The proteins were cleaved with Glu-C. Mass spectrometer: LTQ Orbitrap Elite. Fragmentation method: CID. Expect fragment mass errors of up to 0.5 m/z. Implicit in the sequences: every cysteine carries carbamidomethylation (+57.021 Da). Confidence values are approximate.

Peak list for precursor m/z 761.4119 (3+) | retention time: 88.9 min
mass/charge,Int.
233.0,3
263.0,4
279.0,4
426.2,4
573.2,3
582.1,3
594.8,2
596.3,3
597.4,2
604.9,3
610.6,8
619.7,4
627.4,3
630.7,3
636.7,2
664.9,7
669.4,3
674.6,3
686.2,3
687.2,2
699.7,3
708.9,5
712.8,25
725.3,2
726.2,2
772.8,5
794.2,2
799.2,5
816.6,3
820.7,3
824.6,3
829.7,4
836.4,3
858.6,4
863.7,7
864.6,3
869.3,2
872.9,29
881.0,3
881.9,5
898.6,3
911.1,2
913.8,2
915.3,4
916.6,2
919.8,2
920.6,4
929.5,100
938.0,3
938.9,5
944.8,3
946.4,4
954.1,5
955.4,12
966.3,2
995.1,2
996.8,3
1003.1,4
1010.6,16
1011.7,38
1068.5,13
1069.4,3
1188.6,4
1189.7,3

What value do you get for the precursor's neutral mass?
The calculation (m/z − 1.00728) × 3 returns 2281.214 Da.

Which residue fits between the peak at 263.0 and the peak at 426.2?
The match is tyrosine (Y): gap 163.2, residue mass 163.1.

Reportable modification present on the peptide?
None.

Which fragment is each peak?
263.0 [y2], 426.2 [y3], 712.8 [y19³⁺ or b19³⁺], 824.6 [b7-H2O], 872.9 [b16²⁺], 929.5 [b17²⁺], 955.4 [y17²⁺], 1010.6 [b18²⁺], 1011.7 [y18²⁺], 1068.5 [y19²⁺ or b19²⁺], 1188.6 [b10], 1189.7 [b10 13C]

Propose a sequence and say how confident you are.
FLIALRKACDKVGASLIYDE
Probability: 99%